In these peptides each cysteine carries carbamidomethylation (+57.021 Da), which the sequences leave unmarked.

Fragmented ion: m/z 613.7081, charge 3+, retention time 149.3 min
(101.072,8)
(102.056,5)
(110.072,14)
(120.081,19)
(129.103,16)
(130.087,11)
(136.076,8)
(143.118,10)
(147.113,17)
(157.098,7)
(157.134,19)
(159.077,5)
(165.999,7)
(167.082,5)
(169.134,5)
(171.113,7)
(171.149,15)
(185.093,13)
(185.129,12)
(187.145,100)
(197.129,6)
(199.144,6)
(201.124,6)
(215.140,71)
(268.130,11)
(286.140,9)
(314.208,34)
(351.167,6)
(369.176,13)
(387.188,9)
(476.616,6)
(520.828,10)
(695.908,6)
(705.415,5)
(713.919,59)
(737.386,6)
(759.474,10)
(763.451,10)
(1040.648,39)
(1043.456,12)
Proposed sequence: TIVVPSTTPALTIERLK [0.90]
Modifications: none | Molecular formula: C83H147N21O25 | Theoretical neutral mass: 1838.0877 Da | Backbone bonds with an ion: 6 of 16 | From protein: L-serine dehydratase/L-threonine deaminase (SDS, P20132) | Position in protein: 84-100 | Species: Homo sapiens | Measured neutral mass: 1838.102 Da
Identified fragments: 187.145 a2; 215.140 b2; 713.919 y13²⁺; 1040.648 y9; 314.208 b3; 157.134 int(AL-CO); 147.113 y1; 129.103 y1-H2O; 171.149 int(VV-CO); 185.093 int(PS); 185.129 int(AL); 268.130 int(PST-H2O); 130.087 y1-NH3; 520.828 y9²⁺; 763.451 y14²⁺; 759.474 y6; 286.140 int(PST); 387.188 int(PSTT); 157.098 int(PS-CO); 199.144 int(VV); 197.129 b2-H2O; 167.082 int(PS-H2O); 102.056 immonium E

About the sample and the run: Source species: Homo sapiens. The sample: method: Q Exactive, LC-MS/MS. Fragmentation technique: HCD.